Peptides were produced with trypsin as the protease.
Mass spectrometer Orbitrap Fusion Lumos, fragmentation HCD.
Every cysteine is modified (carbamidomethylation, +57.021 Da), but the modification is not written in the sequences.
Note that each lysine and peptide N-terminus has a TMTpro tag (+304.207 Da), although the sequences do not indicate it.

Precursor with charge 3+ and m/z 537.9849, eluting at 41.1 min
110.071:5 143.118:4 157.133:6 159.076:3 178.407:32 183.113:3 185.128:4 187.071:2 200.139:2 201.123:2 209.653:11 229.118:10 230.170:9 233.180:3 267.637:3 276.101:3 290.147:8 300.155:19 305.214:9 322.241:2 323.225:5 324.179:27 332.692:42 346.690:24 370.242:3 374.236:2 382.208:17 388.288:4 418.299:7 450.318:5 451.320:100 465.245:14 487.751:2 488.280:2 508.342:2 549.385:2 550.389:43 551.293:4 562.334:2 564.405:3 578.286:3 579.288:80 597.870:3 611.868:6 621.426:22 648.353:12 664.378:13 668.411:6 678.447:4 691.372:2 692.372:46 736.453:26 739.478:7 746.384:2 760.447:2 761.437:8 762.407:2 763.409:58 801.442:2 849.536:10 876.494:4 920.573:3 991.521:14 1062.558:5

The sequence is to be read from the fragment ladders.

The precursor ion (m/z 537.9849, charge 3+) has a neutral mass of 1610.933 Da.

y ladder, starting at 19.018 for water plus a proton, read from the C-terminus:
y1 451.320: +432.302 = K(+304.21)
y2 550.389: +99.069 = V
y3 621.426: +71.037 = A
y4 736.453: +115.027 = D
y5 849.536: +113.083 = L/I
y6 920.573: +71.037 = A
Between the last y ion and the whole peptide (MH+): 691.37 = an unresolved gap

b series from the N-terminal end, starting value H+ (1.007):
b1 465.245: +464.238 = C(+57.02) with the terminal +304.21
b2 579.288: +114.043 = N
b3 692.372: +113.084 = L/I
b4 763.409: +71.037 = A
b5 876.494: +113.085 = L/I
b6 991.521: +115.027 = D
b7 1062.558: +71.037 = A
Remainder from the last b ion to MH+ minus water: 531.37 = perhaps K(+304.21) + V (order unknown)

CNIALDAVK, calculated mass 1610.931 Da, is the peptide that was matched. The masses do not tell L from I, so that choice is not read from the ladders.

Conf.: 99%
Ions assigned: {"157.133": "IA-CO internal", "159.076": "DA-CO internal", "185.128": "IA internal", "187.071": "DA internal", "201.123": "LD-CO internal", "229.118": "LD internal", "300.155": "ALD internal", "305.214": "whole tag", "451.320": "y1+", "465.245": "b1+", "550.389": "y2+", "551.293": "a2+", "579.288": "b2+", "621.426": "y3+", "664.378": "a3+", "692.372": "b3+", "736.453": "y4+", "746.384": "b4-NH3+", "763.409": "b4+", "849.536": "y5+", "876.494": "b5+", "920.573": "y6+", "991.521": "b6+", "1062.558": "b7+"}